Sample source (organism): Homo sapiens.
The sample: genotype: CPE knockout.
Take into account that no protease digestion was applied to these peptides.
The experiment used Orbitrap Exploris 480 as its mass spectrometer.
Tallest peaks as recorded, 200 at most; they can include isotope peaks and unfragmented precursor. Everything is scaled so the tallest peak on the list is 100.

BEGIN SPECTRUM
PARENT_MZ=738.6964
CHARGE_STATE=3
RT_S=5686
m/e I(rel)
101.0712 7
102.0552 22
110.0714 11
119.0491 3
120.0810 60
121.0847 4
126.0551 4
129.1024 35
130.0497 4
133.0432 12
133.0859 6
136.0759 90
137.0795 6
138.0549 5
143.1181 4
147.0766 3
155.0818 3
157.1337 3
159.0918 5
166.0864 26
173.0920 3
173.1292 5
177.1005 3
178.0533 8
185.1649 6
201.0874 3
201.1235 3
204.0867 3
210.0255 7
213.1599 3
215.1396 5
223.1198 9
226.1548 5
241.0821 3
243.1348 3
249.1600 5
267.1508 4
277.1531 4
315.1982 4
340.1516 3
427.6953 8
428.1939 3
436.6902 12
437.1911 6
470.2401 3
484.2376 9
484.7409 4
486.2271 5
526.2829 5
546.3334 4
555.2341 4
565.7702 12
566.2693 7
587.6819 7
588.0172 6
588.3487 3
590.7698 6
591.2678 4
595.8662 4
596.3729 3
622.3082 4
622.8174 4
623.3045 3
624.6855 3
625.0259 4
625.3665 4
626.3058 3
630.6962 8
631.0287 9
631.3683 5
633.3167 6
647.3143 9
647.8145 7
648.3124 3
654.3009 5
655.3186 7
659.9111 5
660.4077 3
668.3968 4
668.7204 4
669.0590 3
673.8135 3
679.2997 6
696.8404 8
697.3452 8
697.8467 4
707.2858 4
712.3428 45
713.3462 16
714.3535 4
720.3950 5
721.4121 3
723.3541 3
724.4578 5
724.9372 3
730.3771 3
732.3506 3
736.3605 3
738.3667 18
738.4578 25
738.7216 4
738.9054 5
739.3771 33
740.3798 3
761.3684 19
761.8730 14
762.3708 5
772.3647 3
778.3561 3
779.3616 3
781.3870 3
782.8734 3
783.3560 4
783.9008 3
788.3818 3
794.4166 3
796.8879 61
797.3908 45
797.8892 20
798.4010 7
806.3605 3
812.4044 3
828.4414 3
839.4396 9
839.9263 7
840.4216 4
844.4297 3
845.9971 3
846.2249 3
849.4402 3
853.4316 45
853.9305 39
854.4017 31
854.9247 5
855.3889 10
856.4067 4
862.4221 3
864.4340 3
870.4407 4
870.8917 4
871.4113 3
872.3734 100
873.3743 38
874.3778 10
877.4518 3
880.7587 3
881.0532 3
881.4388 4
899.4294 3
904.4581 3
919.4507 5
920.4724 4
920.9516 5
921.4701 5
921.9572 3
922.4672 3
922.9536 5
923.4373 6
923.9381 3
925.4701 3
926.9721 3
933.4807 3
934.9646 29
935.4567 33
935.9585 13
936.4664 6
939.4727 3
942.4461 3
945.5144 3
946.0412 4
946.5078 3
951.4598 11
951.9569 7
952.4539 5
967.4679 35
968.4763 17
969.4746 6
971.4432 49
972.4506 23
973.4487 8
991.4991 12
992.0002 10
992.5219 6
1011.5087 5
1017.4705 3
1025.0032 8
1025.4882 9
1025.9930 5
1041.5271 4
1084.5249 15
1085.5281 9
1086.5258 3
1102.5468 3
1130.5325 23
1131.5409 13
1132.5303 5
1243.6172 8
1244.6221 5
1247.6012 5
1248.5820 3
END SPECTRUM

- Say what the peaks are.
  166.0864: y_1 +F; 526.2829: y_4 +RGF; 655.3186: y_5 +E; 712.3428: y_6 +G; 872.3734: y_7 +C(+57.02); 436.6902: y_7++; 971.4432: y_8 +V; 486.2271: y_8++; 1084.5249: y_9 +L; 1247.6012: y_10 +Y; 555.2341: b_5; 654.3009: b_6 +V; 783.3560: b_7 +E; 427.6953: b_8++ +A; 967.4679: b_9 +L; 484.2376: b_9++; 1130.5325: b_10 +Y; 565.7702: b_10++; 1243.6172: b_11 +L; 622.3082: b_11++; 922.9536: b_16++; 951.4598: b_17++ +G; 772.3647: y_13-NH3++; 942.4461: b_17-H2O++; 133.0432: a_1; 626.3058: a_6; 939.4727: a_9; 173.0920: int. EA-CO; 185.1649: int. LV-CO; 201.0874: int. EA; 213.1599: int. LV; 249.1600: int. LY-CO; 277.1531: int. LY; 102.0552: E immonium; 110.0714: H immonium; 120.0810: F immonium; 136.0759: Y immonium; 121.0847: F immonium 13C; 137.0795: Y immonium 13C; 428.1939: b_8++ 13C; 437.1911: y_7++ 13C; 484.7409: b_9++ 13C; 566.2693: b_10++ 13C; 713.3462: y_6 13C; 714.3535: y_6 13C2; 873.3743: y_7 13C; 874.3778: y_7 13C2; 951.9569: b_17++ 13C; 952.4539: b_17++ 13C2; 968.4763: b_9 13C; 969.4746: b_9 13C2; 972.4506: y_8 13C; 973.4487: y_8 13C2; 1085.5281: y_9 13C; 1086.5258: y_9 13C2; 1131.5409: b_10 13C; 1244.6221: b_11 13C

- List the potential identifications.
  C(+57.02)GSHLVEALYLVC(+57.02)GERGFF (90%)

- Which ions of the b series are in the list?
  b5, b6, b7, b8, b9, b10, b11, b16 and b17.

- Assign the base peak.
  The ion observed at m/z 872.3734 is y_7. It represents the last 7 residues (CGERGFF), charge 1+.

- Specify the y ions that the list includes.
  y1, y4, y5, y6, y7, y8, y9 and y10.